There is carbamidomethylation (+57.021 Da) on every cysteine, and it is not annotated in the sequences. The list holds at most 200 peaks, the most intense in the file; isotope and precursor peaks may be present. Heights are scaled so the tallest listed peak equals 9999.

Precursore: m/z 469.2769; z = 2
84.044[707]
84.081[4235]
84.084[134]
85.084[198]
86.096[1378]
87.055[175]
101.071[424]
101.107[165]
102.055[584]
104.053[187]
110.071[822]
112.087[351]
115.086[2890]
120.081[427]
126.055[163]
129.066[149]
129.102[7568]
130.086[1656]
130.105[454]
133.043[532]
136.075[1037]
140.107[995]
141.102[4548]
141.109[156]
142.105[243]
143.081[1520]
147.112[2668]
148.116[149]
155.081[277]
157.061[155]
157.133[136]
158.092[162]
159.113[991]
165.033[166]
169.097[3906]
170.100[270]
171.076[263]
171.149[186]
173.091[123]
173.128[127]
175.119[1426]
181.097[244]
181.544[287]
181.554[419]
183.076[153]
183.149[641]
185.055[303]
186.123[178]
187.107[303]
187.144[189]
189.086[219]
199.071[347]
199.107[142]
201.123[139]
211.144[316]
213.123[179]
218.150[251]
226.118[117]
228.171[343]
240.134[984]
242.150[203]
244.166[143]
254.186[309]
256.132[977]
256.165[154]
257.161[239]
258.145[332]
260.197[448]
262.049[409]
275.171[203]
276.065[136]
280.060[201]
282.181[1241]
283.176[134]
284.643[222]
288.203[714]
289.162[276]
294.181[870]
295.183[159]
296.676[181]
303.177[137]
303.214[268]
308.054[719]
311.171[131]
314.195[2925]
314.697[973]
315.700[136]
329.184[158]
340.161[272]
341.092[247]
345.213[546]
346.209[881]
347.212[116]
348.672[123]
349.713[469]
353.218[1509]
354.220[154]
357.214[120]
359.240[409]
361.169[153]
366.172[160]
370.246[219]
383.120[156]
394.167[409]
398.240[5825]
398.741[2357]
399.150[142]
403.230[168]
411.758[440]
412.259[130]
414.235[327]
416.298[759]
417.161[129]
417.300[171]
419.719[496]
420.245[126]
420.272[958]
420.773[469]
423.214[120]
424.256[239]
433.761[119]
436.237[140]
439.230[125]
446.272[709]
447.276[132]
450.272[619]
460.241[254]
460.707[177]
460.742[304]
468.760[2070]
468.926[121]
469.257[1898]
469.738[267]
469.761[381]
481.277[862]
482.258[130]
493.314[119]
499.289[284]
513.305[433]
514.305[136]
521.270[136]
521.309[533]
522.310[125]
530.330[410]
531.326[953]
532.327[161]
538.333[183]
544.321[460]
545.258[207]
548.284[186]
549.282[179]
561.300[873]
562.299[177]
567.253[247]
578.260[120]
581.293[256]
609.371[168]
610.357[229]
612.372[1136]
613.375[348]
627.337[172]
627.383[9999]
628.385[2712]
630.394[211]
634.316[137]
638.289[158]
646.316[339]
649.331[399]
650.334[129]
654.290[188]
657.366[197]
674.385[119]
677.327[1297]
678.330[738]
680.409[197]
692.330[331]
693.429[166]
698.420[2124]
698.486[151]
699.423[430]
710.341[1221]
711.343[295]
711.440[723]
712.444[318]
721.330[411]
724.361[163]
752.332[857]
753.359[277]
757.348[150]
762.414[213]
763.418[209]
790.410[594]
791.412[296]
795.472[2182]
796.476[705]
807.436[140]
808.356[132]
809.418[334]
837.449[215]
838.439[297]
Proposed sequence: AAPAPK[Propionyl]AQK
Match confidence: 0.90
Molecular formula: C42H72N12O12
Calculated mass: 936.5393 Da
Error: -0.0 ppm
Share of listed intensity explained: 49%
Bond coverage: 8 of 8
Protein match: Large ribosomal subunit protein eL14 (RPL14, P50914)
Position in protein: 188-196
Observed mass: 936.539 Da
Fragment ions: 84.044 is imm Q-NH3, 84.081 is imm K-NH3, 85.084 is imm K-NH3 13C, 101.071 is imm Q, 101.107 is imm K, 115.086 is a2, 129.102 is y1-H2O, 130.086 is y1-NH3, 130.105 is y1-H2O 13C, 143.081 is b2, 147.112 is y1, 148.116 is y1 13C, 240.134 is b3, 257.161 is y2-H2O, 258.145 is y2-NH3, 275.171 is y2, 283.176 is a4, 296.676 is b6++, 311.171 is b4, 314.195 is y5++, 314.697 is y5++ 13C, 329.184 is y3-NH3, 346.209 is y3, 347.212 is y3 13C, 349.713 is y6++, 353.218 is int(APK[Propionyl]), 354.220 is int(APK[Propionyl]) 13C, 398.240 is y7++, 398.741 is y7++ 13C, 424.256 is int(APK[Propionyl]A), 433.761 is y8++, 450.272 is int(PAPK[Propionyl]), 481.277 is int(PK[Propionyl]AQ), 513.305 is y4-NH3, 514.305 is y4-NH3 13C, 521.309 is int(PAPK[Propionyl]A), 522.310 is int(PAPK[Propionyl]A) 13C, 530.330 is y4, 610.357 is y5-NH3, 627.383 is y5, 628.385 is y5 13C, 698.420 is y6, 699.423 is y6 13C, 795.472 is y7, 796.476 is y7 13C

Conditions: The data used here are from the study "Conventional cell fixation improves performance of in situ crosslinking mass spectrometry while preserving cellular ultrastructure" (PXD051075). Species listed for the study: Escherichia coli and Homo sapiens. Experimental condition: strain: A549; material: cells; treatment: 4% formaldehyde fixation; dose: 1 mM labeling reagent; time: 30 min labeling; medium: Ham's F-12K with 10% FBS. Proteolysis: trypsin. Instrument: Orbitrap Eclipse; fragmentation: HCD.